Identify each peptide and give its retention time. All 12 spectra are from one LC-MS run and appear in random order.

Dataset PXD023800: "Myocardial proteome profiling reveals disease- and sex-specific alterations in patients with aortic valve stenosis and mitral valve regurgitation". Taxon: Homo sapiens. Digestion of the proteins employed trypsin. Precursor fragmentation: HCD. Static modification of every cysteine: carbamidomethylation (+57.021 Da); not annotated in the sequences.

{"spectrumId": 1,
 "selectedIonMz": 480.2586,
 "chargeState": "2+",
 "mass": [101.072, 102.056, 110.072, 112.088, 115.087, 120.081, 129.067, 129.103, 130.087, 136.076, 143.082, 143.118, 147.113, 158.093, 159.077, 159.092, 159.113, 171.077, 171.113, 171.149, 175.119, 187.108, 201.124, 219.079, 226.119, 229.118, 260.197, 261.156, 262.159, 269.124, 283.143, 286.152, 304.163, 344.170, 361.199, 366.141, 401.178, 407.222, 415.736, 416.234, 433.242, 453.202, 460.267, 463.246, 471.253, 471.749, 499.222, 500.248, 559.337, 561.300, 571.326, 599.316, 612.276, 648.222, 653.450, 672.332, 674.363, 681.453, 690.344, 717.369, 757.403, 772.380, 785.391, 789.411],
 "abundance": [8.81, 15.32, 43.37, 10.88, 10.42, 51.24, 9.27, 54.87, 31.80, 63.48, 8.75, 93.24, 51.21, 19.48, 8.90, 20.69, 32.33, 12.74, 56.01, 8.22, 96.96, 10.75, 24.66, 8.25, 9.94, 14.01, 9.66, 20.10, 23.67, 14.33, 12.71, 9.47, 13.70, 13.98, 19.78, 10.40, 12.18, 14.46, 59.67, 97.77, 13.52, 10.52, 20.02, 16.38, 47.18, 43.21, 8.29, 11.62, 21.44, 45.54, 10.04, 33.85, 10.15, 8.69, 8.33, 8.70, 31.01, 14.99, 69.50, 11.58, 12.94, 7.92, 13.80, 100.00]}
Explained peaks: 175.12 y1 +R | 361.20 y2 +W | 460.27 y3 +V | 559.34 y4 +V | 674.36 y5 +D | 415.74 y6^2 +R | 286.15 b2 +ER | 401.18 b3 +D | 500.25 b4 +V | 599.32 b5 +V | 785.39 b6 +W | 158.09 y1-NH3 | 344.17 y2-NH3 | 407.22 y6-NH3^2 | 269.12 b2-NH3 | 102.06 a1 | 757.40 a6 | 471.25 precursor-H2O^2 | 471.75 precursor-NH3^2 | 112.09 imm R-NH3 | 159.09 imm W
Potential peptides:
1. ERDVVWR, 99%
RT: 34.5 min

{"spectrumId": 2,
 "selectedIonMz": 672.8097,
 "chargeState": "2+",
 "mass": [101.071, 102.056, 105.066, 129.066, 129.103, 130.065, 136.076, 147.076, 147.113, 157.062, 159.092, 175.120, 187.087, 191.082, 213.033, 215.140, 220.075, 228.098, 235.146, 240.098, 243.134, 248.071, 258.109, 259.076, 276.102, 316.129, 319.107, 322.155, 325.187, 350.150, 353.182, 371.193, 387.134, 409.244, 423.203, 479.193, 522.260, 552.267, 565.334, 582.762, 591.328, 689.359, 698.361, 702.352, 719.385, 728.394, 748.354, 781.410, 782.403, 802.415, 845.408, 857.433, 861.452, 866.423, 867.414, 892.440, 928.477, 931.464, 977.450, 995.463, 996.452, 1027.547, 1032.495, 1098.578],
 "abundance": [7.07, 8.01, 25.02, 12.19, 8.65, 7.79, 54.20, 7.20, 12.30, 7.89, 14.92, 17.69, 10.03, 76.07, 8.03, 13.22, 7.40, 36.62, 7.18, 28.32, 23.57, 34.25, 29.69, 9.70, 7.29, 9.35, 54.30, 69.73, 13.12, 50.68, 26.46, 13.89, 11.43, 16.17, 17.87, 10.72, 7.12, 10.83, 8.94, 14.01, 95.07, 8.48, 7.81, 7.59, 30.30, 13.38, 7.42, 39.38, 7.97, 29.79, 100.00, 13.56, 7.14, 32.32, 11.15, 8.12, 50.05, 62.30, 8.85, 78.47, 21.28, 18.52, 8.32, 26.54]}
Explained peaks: 175.12 y1 +R | 591.33 y5 | 719.39 y6 +Q | 866.42 y7 +M[+15.9949] | 995.46 y8 +E | 350.15 b2 +YW | 479.19 b3 +E | 702.35 y6-NH3 | 931.46 y8-CH4SO | 977.45 y8-H2O | 582.76 y9-NH3^2 | 322.16 a2 | 101.07 imm Q | 102.06 imm E | 136.08 imm Y | 159.09 imm W
Potential peptides:
1. YWEM[+15.9949]QPATFR, 99%
Likely also present: SCAVAEYGVYVK (2+, m/z 673.33): 147.11 y1 | 248.07 b2 | 319.11 b3 | 409.24 y3 | 565.33 y5 | 928.48 y8 | 1027.55 y9 | 1098.58 y10
RT: 95.1 min

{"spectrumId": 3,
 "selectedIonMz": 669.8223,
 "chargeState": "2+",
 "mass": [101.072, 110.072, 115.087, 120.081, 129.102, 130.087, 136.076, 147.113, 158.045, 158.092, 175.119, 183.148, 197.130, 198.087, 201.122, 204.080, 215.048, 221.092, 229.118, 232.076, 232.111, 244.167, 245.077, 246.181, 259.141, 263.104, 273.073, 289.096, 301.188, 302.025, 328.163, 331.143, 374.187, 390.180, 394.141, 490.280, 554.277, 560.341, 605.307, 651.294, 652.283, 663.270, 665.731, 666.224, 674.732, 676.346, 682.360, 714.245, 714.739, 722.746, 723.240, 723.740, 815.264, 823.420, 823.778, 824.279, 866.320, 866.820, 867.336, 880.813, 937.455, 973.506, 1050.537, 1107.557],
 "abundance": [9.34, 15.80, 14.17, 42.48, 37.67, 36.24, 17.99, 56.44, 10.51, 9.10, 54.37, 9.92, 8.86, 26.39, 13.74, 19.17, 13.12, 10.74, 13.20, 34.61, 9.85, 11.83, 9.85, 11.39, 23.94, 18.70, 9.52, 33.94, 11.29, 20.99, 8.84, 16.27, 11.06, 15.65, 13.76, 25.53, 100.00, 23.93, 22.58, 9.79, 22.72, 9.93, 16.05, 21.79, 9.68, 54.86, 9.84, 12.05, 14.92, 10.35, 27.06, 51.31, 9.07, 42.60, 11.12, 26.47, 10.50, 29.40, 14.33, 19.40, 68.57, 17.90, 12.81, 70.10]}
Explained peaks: 175.12 y1 +R | 490.28 y4 +LMA | 605.31 y5 +D | 676.35 y6 +A | 823.42 y7 +F | 937.46 y8 +N | 1050.54 y9 +L | 1107.56 y10 +G | 554.28 y10^2 | 232.08 b2 +AC | 289.10 b3 +G | 158.09 y1-NH3 | 204.08 a2 | 201.12 internal DL-CO | 229.12 internal DL | 331.14 internal CGL | 120.08 imm F
Potential peptides:
1. ACGLNFADLMAR, 99%
RT: 169.5 min

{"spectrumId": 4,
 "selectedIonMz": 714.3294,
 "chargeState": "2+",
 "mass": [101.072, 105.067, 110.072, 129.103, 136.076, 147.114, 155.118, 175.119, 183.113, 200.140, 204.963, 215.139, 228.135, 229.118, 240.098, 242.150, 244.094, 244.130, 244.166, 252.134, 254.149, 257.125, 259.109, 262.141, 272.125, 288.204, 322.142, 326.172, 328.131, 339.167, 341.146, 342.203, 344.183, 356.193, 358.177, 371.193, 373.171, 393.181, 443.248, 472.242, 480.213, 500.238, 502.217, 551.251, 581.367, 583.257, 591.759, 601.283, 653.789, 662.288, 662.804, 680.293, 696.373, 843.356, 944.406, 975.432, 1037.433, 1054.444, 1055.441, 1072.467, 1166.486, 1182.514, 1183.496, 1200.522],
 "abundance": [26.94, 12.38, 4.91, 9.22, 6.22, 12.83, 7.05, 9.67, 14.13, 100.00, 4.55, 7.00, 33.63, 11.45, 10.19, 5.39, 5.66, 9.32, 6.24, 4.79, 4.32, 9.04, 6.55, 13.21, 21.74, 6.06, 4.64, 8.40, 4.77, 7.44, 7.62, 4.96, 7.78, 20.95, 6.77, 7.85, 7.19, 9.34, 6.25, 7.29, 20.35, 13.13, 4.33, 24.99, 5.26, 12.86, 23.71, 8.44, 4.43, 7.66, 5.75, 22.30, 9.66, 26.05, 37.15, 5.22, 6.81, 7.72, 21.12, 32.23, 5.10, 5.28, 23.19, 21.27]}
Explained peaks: 147.11 y1 +K | 262.14 y2 +D | 393.18 y3 +M | 480.21 y4 +S | 551.25 y5 +A | 680.29 y6 +E | 843.36 y7 +Y | 944.41 y8 +T | 1072.47 y9 +Q | 1200.52 y10 +Q | 228.14 b2 +NL | 356.19 b3 +Q | 129.10 y1-H2O | 244.13 y2-H2O | 662.29 y6-H2O | 1054.44 y9-H2O | 1055.44 y9-NH3 | 1182.51 y10-H2O | 1183.50 y10-NH3 | 591.76 y10-H2O^2 | 339.17 b3-NH3 | 200.14 a2 | 242.15 internal LQ | 257.13 internal QQ | 101.07 imm Q | 136.08 imm Y
Potential peptides:
1. NLQQTYEASMDK, 99%
RT: 69.1 min

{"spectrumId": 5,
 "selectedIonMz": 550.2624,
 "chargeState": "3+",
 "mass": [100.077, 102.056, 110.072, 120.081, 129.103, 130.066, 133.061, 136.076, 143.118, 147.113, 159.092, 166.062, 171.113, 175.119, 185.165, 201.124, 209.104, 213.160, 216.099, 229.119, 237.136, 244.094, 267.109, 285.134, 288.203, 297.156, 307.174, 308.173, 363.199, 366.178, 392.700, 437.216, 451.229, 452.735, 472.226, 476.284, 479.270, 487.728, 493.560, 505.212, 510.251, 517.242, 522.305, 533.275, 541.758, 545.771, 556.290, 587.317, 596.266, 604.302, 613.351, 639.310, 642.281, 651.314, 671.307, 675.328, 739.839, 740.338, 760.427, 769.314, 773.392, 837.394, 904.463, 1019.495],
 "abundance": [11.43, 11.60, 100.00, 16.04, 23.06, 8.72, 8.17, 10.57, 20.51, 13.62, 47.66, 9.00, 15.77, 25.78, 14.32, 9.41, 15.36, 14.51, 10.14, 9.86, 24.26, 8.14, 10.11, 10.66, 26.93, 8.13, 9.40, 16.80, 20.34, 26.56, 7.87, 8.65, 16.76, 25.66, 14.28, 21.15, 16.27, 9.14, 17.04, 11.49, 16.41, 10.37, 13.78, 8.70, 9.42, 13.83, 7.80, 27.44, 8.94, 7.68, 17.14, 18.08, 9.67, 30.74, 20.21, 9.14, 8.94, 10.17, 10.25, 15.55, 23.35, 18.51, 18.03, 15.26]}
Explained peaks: 175.12 y1 +R | 651.31 y5 | 837.39 y6 +W | 487.73 y7^2 +H | 671.31 y10^2 +FGY | 739.84 y11^2 +H | 493.56 y11^3 | 517.24 y12^3 +A | 171.11 b2 +VA | 308.17 b3 +H | 675.33 b6 +FGY | 587.32 y5-CH4SO | 773.39 y6-CH4SO | 639.31 y10-CH4SO^2 | 143.12 a2 | 102.06 imm E | 110.07 imm H | 120.08 imm F | 136.08 imm Y | 159.09 imm W | 740.34 y11^2+i
Potential peptides:
1. VAHFGYHWSLM[+15.9949]ER, 99%
RT: 90.6 min

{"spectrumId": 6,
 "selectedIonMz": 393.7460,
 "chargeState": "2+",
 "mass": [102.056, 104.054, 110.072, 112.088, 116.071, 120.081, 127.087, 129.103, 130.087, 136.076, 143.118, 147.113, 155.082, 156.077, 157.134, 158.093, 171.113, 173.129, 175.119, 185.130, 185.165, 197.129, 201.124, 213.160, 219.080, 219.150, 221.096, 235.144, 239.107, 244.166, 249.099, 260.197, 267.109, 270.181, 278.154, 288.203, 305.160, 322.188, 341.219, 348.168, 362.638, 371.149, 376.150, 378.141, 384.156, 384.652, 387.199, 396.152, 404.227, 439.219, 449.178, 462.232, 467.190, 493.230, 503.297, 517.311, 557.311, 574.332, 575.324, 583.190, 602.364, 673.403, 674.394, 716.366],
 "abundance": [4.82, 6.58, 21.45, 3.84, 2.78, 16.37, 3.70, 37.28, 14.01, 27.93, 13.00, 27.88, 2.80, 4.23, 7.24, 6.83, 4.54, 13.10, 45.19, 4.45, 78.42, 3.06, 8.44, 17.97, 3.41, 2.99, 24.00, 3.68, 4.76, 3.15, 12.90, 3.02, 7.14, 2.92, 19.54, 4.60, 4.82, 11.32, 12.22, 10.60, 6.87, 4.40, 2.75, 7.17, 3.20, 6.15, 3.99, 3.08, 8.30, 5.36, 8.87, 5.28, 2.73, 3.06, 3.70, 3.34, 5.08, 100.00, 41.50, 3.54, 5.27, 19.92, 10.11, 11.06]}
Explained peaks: 175.12 y1 +R | 404.23 y3 +TQ | 517.31 y4 +L | 574.33 y5 +G | 673.40 y6 +V | 213.16 b2 +LV | 270.18 b3 +G | 158.09 y1-NH3 | 387.20 y3-NH3 | 557.31 y5-NH3 | 185.17 a2 | 112.09 imm R-NH3
Potential peptides:
1. LVGLTQR, 95%
RT: 44.9 min

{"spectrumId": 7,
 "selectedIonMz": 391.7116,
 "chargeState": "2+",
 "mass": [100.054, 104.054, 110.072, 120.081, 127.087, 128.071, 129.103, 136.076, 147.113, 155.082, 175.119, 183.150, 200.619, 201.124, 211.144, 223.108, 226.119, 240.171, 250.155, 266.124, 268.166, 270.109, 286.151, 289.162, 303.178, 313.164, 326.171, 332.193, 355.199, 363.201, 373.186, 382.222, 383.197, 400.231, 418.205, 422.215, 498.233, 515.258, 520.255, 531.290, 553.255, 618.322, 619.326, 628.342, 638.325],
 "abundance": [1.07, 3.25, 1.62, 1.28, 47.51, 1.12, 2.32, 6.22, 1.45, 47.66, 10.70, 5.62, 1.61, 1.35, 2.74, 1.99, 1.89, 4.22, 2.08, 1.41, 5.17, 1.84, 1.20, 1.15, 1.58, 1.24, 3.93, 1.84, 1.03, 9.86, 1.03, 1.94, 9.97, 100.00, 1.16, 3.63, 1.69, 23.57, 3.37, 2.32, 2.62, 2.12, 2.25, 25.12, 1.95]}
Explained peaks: 175.12 y1 +R | 303.18 y2 +Q | 400.23 y3 +P | 515.26 y4 +D | 628.34 y5 +L | 363.20 y6^2 +P | 155.08 b2 +GP | 268.17 b3 +L | 383.20 b4 +D | 286.15 y2-NH3 | 382.22 y3-H2O | 498.23 y4-NH3 | 250.16 b3-H2O | 127.09 a2 | 240.17 a3 | 355.20 a4 | 183.15 internal PL-CO | 211.14 internal PL | 226.12 internal PQ | 326.17 internal PLD
Potential peptides:
1. GPLDPQR, 99%
RT: 28.3 min

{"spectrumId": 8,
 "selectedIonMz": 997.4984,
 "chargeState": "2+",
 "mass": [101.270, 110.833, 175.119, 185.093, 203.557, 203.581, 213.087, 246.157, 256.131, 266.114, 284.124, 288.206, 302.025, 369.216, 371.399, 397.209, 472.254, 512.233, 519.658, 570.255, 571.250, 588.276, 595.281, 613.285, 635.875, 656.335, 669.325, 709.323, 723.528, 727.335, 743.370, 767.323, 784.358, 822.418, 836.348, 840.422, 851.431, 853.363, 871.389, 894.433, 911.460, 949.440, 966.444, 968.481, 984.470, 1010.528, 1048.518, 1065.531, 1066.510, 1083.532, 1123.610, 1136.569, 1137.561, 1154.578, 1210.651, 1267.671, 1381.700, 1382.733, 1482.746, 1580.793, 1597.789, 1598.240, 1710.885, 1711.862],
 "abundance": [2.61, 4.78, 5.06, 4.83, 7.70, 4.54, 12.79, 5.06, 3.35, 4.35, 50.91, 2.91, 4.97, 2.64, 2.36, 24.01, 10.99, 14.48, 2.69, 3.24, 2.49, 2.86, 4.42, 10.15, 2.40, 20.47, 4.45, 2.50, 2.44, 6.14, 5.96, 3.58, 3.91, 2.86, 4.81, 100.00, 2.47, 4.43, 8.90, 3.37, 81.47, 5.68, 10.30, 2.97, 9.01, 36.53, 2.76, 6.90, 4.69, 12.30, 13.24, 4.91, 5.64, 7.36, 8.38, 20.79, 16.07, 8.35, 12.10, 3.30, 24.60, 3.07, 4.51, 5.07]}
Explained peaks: 175.12 y1 +R | 246.16 y2 +A | 472.25 y4 +PE | 656.34 y6 +PS | 743.37 y7 +S | 840.42 y8 +P | 911.46 y9 +A | 1010.53 y10 +V | 1123.61 y11 +L | 1210.65 y12 +S | 1267.67 y13 +G | 1381.70 y14 +N | 1482.75 y15 +T | 1597.79 y16 +D | 1710.89 y17 +L | 213.09 b2 +DP | 284.12 b3 +A | 397.21 b4 +L | 512.23 b5 +D | 613.29 b6 +T | 727.34 b7 +N | 784.36 b8 +G | 871.39 b9 +S | 984.47 b10 +L | 1083.53 b11 +V | 1154.58 b12 +A | 822.42 y8-H2O | 894.43 y9-NH3 | 266.11 b3-H2O | 595.28 b6-H2O | 709.32 b7-H2O | 767.32 b8-NH3 | 853.36 b9-H2O | 966.44 b10-H2O | 1065.53 b11-H2O | 1066.51 b11-NH3 | 1136.57 b12-H2O | 1137.56 b12-NH3 | 185.09 a2 | 256.13 a3 | 369.22 a4
Potential peptides:
1. DPALDTNGSLVAPSPSPEAR, 99%
RT: 133.3 min

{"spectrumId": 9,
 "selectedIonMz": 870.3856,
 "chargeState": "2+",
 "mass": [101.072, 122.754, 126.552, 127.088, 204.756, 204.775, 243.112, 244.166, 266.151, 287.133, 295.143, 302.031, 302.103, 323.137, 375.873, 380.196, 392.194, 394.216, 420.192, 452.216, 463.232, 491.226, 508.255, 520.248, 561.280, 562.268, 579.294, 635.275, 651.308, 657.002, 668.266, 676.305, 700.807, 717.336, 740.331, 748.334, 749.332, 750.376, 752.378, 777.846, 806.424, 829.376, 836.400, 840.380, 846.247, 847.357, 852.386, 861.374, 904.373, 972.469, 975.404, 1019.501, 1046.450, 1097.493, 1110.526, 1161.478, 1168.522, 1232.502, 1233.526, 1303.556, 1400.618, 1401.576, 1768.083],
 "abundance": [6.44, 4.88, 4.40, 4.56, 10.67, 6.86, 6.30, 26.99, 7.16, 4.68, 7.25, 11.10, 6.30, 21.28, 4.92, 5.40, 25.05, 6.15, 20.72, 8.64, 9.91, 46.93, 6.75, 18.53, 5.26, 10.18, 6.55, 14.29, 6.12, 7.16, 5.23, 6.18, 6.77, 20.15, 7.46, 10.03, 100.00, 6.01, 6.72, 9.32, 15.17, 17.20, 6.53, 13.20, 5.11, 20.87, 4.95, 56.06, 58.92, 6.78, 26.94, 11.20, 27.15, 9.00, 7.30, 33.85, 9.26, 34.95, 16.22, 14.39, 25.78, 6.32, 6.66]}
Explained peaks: 244.17 y2 +PK | 520.25 y4 +M[+15.9949]E | 635.28 y5 +D | 847.36 y7 +PD | 904.37 y8 +G | 975.40 y9 +A | 1046.45 y10 +A | 1161.48 y11 +D | 1232.50 y12 +A | 1303.56 y13 +A | 1400.62 y14 +P | 700.81 y14^2 | 749.33 y15^2 +P | 777.85 y16^2 +G | 243.11 b3 +QGG | 508.26 b6 +PPA | 579.29 b7 +A | 836.40 b10 +DAA | 840.38 y8-CH4SO | 1168.52 y12-CH4SO | 717.34 y15-CH4SO^2 | 740.33 y15-H2O^2 | 323.14 b4-NH3 | 420.19 b5-NH3 | 491.23 b6-NH3 | 561.28 b7-H2O | 562.27 b7-NH3 | 676.31 b8-H2O | 748.33 b9-NH3 | 972.47 b12-H2O | 101.07 a1 | 861.37 precursor-H2O^2 | 266.15 internal PPA | 452.22 internal PPAAD
Potential peptides:
1. QGGPPAADAAGPDDM[+15.9949]EPK, 99%
RT: 50.6 min

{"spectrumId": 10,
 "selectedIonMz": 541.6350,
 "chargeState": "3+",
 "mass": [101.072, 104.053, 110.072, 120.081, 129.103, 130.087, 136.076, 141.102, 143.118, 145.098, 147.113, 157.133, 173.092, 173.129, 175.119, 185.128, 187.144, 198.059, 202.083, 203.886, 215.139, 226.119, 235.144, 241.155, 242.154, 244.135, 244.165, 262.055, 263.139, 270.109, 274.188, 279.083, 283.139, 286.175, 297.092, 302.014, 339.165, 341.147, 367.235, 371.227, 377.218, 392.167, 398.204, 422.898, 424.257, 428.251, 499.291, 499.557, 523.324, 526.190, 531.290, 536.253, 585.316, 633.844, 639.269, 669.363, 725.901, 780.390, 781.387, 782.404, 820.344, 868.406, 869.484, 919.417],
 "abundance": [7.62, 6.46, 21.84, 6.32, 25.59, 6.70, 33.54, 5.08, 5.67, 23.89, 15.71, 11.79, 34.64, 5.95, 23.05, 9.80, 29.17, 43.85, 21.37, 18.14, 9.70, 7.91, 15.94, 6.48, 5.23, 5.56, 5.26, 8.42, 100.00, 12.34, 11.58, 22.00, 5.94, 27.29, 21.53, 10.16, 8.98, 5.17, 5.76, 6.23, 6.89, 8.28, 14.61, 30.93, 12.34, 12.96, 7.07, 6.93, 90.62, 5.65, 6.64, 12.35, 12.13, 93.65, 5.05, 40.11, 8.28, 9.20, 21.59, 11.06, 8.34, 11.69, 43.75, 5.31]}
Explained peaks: 175.12 y1 +R | 274.19 y2 +V | 531.29 y4 +QE | 869.48 y7 +PQI | 499.29 y8^2 +K | 585.32 y10^2 +GD | 633.84 y11^2 +P | 669.36 y12^2 +A | 725.90 y13^2 +I | 173.09 b2 +TA | 286.18 b3 +I | 145.10 a2 | 226.12 internal APG | 270.11 internal PGD | 341.15 internal APGD | 398.20 internal PGDK | 101.07 imm Q
Potential peptides:
1. TAIAPGDKPQIQEVR, 99%
RT: 68.0 min

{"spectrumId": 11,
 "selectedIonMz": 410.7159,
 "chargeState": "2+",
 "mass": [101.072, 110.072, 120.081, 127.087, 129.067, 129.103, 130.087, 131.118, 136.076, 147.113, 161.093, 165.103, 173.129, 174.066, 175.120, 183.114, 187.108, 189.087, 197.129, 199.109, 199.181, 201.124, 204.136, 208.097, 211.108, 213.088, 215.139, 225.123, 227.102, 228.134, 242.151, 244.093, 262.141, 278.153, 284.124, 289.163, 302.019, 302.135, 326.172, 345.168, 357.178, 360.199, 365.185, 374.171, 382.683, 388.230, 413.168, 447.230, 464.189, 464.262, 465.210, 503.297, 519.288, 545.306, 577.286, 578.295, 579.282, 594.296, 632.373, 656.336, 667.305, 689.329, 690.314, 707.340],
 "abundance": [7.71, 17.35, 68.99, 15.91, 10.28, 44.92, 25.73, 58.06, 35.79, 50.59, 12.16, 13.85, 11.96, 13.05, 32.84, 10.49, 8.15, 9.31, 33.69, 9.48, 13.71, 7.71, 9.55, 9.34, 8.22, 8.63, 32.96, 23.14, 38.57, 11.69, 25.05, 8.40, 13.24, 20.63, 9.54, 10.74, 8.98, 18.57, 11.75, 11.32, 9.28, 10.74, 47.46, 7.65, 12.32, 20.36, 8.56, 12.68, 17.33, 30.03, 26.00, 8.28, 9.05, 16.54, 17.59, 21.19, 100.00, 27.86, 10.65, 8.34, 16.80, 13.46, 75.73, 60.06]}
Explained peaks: 147.11 y1 +K | 278.15 y2 +M | 365.19 y3 +S | 579.28 y5 +DV | 707.34 y6 +Q | 242.15 b2 +LQ | 357.18 b3 +D | 129.10 y1-H2O | 130.09 y1-NH3 | 447.23 y4-NH3 | 689.33 y6-H2O | 690.31 y6-NH3 | 345.17 y6-H2O^2 | 225.12 b2-NH3 | 284.12 internal DVS-H2O | 302.14 internal DVS | 101.07 imm Q
Potential peptides:
1. LQDVSMK, 99%
RT: 30.1 min

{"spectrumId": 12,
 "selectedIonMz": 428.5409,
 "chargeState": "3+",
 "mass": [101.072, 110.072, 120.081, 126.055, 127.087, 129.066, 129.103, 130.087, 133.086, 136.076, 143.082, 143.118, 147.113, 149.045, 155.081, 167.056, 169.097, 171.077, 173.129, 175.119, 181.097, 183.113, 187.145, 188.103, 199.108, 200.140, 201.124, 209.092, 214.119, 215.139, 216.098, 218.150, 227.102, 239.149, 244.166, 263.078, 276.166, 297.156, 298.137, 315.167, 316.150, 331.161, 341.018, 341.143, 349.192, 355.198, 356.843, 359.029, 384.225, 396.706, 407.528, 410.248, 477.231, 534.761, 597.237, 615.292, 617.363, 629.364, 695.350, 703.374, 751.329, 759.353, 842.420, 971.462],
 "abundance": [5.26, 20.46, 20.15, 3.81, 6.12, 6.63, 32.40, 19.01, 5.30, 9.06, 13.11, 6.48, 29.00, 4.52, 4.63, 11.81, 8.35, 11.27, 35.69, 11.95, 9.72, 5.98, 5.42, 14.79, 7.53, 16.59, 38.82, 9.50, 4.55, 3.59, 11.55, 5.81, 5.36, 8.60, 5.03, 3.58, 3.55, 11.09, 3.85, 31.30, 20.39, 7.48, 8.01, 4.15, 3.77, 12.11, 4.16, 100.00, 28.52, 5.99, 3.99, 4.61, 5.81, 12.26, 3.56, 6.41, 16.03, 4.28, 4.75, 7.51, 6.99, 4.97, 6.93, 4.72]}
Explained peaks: 147.11 y1 +K | 218.15 y2 +A | 349.19 y3 +M | 615.29 y5 +HE | 842.42 y7 +NL | 971.46 y8 +E | 534.76 y9^2 +P | 356.84 y9^3 | 216.10 b2 +NT | 129.10 y1-H2O | 130.09 y1-NH3 | 200.14 y2-H2O | 201.12 y2-NH3 | 477.23 y8-H2O^2 | 188.10 a2 | 110.07 imm H
Potential peptides:
1. NTPENLHEMAK, 99%
RT: 28.9 min